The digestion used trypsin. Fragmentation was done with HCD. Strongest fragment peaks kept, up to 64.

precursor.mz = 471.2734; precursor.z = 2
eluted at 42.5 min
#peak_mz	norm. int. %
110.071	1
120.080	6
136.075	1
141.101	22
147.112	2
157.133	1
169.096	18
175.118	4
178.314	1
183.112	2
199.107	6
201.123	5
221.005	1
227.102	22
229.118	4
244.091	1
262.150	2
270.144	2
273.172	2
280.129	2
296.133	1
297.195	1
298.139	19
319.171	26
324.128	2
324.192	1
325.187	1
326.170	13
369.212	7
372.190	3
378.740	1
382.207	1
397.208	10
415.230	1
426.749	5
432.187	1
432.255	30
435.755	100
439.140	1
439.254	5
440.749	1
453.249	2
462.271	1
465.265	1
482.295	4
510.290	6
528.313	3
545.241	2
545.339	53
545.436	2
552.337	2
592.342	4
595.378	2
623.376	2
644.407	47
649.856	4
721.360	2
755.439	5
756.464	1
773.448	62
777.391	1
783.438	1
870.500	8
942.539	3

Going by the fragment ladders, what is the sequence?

The uncharged mass of the precursor at m/z 471.2734 (2+) is 940.532 Da.

The y-ion series, read from the C-terminus, with a start of 19.018 (water plus a proton):
y1 175.118: +156.100 = R
y2 262.150: +87.032 = S
y3 319.171: +57.021 = G
y4 432.255: +113.084 = L/I
y5 545.339: +113.084 = L/I
y6 644.407: +99.068 = V
y7 773.448: +129.041 = E
y8 870.500: +97.052 = P
Delta mass, final y ion to intact peptide (MH+): 71.04 = A

In the b series, reading runs from the N-terminus and begins at a proton (1.007):
b2 169.096: +168.089 = a gap consistent with A + P
b3 298.139: +129.043 = E
b4 397.208: +99.069 = V
b5 510.290: +113.082 = L/I
b6 623.376: +113.086 = L/I
Remainder from the last b ion to MH+ minus water: 300.15 = a gap (residues unknown)

It matches APEVLLGSR, which is 940.534 Da by calculation. The mass differences alone cannot distinguish L from I.

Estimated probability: 0.99
Peak identities: 141.101 = a2; 169.096 = b2; 175.118 = y1; 199.107 = int PE-CO; 201.123 = int EV-CO; 227.102 = int PE; 229.118 = int EV; 262.150 = y2; 270.144 = a3; 273.172 = y5++; 280.129 = b3-H2O; 298.139 = b3; 319.171 = y3; 326.170 = int PEV; 369.212 = a4; 397.208 = b4; 415.230 = y4-NH3; 426.749 = y8-H2O++; 432.255 = y4; 435.755 = y8++; 439.254 = int PEVL; 462.271 = prec-H2O++; 482.295 = a5; 510.290 = b5; 528.313 = y5-NH3; 545.339 = y5; 552.337 = int PEVLL; 595.378 = a6; 623.376 = b6; 644.407 = y6; 755.439 = y7-H2O; 773.448 = y7; 870.500 = y8